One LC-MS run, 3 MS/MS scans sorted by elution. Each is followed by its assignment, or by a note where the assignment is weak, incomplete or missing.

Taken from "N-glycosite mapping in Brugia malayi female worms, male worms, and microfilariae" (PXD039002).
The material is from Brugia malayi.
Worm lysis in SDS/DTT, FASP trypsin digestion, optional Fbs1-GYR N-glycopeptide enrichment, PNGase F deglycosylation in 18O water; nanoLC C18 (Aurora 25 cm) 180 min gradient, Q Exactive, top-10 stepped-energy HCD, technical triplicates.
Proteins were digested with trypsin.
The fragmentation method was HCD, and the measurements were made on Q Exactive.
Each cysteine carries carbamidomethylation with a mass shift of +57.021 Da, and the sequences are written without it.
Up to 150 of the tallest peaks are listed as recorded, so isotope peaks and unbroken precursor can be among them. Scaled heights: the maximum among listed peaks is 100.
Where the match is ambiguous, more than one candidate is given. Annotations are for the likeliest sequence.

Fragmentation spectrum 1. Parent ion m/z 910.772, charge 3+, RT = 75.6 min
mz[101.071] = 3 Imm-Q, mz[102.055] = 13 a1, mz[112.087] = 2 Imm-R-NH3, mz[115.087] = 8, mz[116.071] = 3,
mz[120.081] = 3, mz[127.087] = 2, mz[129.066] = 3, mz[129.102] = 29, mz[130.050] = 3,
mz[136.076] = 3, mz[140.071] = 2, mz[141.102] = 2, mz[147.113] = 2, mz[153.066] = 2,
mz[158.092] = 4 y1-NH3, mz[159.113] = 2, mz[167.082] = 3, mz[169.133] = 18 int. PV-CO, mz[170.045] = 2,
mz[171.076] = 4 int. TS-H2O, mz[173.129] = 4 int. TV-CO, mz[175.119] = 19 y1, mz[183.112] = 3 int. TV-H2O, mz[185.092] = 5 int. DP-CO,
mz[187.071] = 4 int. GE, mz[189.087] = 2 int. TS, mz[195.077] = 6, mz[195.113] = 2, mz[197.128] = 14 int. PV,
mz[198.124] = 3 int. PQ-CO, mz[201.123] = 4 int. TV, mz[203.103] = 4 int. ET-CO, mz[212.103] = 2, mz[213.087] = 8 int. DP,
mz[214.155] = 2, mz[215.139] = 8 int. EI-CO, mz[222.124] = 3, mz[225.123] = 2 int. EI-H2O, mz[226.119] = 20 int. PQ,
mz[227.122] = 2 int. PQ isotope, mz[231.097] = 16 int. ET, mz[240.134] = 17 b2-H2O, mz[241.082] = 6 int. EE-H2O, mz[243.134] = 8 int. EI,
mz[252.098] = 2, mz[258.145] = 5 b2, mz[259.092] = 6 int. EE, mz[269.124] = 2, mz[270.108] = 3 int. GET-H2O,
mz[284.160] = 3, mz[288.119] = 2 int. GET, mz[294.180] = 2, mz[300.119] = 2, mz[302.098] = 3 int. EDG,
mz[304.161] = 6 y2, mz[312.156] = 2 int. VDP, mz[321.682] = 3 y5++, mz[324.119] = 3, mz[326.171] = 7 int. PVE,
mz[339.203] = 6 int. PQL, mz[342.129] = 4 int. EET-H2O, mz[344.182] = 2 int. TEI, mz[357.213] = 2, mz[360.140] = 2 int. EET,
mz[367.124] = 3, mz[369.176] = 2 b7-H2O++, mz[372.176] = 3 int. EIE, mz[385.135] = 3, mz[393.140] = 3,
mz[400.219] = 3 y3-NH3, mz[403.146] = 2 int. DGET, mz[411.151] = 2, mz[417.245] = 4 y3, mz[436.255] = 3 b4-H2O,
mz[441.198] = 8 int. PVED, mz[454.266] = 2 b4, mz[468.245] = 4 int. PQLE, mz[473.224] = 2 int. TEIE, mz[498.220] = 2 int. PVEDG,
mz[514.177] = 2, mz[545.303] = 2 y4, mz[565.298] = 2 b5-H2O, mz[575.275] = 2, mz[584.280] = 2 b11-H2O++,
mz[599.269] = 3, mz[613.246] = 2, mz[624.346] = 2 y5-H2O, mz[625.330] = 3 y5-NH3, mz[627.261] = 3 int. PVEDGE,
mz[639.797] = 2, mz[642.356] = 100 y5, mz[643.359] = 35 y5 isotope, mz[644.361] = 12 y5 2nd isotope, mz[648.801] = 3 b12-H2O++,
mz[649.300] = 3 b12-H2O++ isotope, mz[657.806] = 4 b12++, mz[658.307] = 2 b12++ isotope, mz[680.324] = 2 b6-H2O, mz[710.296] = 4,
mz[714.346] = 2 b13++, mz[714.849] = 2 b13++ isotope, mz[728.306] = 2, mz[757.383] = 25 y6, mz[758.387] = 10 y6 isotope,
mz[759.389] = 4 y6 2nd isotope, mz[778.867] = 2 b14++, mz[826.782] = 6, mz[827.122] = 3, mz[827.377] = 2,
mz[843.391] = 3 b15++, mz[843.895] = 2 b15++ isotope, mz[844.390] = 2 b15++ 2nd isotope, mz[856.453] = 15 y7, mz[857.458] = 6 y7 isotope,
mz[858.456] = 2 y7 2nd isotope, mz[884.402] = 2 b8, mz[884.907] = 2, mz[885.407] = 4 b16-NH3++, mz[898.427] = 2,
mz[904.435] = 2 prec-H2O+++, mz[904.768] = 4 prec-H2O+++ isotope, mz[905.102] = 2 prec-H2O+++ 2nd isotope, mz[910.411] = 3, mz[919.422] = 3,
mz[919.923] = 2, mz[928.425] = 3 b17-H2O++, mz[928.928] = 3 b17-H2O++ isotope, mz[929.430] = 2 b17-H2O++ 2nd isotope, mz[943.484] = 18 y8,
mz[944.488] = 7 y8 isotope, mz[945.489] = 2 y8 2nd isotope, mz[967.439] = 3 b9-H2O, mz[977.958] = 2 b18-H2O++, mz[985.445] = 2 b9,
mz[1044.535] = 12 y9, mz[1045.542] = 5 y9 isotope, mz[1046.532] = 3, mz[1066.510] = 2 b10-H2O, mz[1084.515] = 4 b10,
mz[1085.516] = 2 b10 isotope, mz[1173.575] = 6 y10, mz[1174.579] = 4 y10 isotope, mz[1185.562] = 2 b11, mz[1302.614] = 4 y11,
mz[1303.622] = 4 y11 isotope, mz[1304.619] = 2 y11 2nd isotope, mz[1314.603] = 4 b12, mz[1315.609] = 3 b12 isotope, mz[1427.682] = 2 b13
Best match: EKPVEDGETVTEIEETSVDPQLER isolated at M+1
Reliability: 0.99

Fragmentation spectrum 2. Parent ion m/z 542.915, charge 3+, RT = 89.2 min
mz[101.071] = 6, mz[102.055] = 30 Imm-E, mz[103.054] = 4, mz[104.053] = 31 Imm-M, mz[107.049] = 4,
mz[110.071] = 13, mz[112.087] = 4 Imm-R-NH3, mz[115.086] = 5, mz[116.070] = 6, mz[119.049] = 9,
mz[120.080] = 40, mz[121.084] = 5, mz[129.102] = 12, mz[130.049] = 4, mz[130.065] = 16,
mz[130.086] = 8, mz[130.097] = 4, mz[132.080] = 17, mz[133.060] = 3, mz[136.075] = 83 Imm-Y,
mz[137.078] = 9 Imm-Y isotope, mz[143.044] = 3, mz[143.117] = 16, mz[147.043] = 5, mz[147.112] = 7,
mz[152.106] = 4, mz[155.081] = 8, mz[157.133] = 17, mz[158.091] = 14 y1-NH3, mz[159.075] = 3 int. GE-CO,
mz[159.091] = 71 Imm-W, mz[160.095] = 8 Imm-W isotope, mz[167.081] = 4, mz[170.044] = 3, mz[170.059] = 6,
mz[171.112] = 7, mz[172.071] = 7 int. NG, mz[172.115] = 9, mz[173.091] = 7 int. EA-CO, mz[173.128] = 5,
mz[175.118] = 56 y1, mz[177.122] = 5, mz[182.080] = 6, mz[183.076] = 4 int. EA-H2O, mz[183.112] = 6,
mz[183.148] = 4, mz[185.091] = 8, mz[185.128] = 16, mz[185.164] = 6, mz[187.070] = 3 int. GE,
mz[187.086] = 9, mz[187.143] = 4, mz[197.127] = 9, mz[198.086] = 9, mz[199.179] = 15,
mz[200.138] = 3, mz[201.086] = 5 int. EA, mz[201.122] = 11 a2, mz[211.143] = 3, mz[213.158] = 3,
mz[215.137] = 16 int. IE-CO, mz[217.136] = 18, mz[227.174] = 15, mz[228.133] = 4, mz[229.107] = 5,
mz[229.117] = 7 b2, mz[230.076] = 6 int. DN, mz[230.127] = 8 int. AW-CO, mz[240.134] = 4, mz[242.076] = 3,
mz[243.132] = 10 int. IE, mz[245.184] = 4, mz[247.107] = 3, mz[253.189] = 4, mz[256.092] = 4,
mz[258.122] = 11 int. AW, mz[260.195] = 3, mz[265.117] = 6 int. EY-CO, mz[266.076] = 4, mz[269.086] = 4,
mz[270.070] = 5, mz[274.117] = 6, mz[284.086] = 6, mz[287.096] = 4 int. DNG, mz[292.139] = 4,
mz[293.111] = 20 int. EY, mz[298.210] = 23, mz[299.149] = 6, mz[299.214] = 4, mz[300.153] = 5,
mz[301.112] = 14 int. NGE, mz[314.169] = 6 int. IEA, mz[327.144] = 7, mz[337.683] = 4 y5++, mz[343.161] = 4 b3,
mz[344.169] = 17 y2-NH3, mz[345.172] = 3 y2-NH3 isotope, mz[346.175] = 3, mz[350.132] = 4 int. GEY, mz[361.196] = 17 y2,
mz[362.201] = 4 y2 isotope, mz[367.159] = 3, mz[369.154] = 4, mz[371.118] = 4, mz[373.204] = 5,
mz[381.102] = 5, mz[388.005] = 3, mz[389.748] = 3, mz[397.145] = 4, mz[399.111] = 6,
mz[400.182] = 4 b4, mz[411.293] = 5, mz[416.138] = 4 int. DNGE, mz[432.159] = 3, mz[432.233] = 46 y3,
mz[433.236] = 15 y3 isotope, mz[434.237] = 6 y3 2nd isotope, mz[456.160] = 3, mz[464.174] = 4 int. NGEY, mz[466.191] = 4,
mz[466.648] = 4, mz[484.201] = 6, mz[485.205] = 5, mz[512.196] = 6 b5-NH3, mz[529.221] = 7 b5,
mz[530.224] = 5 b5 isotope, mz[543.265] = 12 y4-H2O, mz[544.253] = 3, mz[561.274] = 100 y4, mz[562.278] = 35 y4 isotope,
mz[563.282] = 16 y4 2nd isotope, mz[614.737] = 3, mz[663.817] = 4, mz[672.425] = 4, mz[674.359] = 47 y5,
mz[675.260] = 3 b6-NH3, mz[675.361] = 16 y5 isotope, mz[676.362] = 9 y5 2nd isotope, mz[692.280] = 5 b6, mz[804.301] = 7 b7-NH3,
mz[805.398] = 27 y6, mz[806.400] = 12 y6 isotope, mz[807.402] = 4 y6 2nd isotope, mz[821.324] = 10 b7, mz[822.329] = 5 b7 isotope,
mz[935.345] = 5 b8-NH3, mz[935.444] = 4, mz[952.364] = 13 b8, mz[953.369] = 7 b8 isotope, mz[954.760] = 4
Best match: LDNGEYEMIEAWR isolated at M+1
Reliability: 0.99

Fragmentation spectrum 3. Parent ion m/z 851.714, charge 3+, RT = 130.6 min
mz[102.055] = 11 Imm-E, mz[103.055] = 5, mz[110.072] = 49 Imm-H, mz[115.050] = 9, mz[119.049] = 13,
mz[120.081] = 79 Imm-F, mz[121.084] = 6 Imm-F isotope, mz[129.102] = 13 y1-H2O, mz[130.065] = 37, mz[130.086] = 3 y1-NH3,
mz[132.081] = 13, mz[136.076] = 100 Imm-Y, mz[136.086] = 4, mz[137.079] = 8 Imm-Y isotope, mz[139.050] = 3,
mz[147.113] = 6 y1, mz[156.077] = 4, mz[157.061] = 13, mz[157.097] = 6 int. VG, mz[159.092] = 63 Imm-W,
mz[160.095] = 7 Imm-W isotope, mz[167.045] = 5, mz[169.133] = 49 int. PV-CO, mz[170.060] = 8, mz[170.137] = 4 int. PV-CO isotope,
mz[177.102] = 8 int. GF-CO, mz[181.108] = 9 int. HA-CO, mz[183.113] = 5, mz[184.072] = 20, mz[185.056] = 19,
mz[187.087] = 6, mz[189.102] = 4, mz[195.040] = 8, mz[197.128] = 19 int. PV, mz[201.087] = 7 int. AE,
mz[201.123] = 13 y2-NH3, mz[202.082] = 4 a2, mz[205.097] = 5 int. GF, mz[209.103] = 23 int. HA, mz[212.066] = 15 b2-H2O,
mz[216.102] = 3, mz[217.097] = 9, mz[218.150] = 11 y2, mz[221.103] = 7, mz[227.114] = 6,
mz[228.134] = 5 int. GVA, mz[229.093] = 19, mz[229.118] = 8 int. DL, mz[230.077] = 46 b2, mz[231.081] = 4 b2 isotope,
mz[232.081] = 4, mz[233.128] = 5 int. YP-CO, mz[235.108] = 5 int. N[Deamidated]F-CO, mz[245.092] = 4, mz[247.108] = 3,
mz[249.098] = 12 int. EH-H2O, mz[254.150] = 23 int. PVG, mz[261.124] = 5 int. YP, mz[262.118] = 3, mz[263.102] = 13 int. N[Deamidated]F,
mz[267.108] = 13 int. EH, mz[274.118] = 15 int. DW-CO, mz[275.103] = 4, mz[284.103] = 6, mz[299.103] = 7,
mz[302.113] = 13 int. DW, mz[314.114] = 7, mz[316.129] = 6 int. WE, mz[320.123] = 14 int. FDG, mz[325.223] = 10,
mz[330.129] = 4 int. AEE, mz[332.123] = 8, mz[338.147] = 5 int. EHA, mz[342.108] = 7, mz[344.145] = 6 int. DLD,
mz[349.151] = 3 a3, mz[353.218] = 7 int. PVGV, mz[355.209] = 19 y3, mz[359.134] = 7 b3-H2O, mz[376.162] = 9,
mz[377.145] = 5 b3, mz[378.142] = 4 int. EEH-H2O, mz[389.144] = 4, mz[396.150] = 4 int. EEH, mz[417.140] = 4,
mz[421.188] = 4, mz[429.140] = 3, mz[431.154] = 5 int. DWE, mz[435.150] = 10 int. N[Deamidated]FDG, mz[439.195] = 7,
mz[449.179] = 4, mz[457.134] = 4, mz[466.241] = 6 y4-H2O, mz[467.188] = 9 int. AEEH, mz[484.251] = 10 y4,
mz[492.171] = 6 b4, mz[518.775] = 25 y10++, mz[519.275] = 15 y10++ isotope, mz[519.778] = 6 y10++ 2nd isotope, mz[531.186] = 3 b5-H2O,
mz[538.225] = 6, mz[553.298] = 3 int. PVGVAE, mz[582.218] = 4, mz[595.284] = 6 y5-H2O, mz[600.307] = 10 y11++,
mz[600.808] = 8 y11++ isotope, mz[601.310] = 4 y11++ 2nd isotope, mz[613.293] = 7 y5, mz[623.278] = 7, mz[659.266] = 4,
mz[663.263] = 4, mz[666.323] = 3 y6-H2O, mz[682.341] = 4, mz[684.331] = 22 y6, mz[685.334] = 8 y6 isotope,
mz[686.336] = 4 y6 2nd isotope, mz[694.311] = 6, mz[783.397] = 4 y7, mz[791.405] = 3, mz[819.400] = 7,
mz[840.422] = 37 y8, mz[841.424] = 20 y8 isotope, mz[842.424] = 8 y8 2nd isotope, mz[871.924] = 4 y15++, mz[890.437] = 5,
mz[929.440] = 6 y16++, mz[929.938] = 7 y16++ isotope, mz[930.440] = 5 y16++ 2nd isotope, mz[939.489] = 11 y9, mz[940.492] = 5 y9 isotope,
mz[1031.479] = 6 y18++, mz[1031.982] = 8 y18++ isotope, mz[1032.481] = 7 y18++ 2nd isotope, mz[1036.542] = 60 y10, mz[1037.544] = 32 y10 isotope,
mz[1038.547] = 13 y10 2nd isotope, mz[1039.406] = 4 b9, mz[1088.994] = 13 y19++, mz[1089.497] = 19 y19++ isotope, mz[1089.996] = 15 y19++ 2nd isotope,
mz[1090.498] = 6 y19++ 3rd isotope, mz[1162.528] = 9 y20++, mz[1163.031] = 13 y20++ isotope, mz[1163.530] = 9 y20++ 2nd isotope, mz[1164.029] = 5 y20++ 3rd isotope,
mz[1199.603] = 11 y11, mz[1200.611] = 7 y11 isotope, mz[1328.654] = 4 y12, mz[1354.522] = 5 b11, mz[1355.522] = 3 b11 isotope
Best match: NN[Deamidated]FDGFDLDWEYPVGVAEEHAK
Reliability: 0.45
Also possible: N[Deamidated]NFDGFDLDWEYPVGVAEEHAK (prob. 0.45); NNFDGFDLDWEYPVGVAEEHAK isolated at M+1 (prob. 0.10)